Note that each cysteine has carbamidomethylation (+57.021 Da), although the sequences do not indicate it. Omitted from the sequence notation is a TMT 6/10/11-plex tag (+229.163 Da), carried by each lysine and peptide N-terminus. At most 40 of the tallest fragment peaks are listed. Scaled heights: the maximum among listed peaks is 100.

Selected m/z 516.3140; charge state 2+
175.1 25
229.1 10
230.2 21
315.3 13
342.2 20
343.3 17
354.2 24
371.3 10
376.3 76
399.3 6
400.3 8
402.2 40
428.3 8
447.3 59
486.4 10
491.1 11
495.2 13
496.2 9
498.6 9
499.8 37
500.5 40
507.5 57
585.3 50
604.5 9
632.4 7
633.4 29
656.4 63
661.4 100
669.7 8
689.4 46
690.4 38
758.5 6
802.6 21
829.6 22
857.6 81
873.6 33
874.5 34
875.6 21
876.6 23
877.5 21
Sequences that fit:
* LGNFPVR	95%
Molecular formula: C45[13C]4H79N12[15N]O11
Theoretical neutral mass: 1030.6127 Da
Precursor mass error: +0.8 ppm
Matched intensity: 40%
Taxon: Homo sapiens
Measured neutral mass: 1030.613 Da
Fragment ions:
mz,ion
175.1,y1
315.3,a1
343.3,b1
354.2,y3-NH3
371.3,y3
400.3,b2
486.4,a3
507.5,prec-H2O++
632.4,y5
633.4,a4
661.4,b4
689.4,y6
758.5,b5
829.6,a6
857.6,b6

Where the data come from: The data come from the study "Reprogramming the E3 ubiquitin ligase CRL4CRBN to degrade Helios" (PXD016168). Organism of origin: Homo sapiens. Recorded for this sample: run type: fraction series; strain: Jurkat; material: cells; health: T-cell acute lymphoblastic leukemia cell line; time: 4 hours; tmt channels: vehicle (DMSO) x3, ALV1 1 µM, ALV2 1 µM; fraction: 15. For digestion, trypsin was used. MS/MS on Orbitrap Fusion Lumos, fragmentation by CID. Low-resolution MS/MS; allow 0.5 m/z on fragment masses.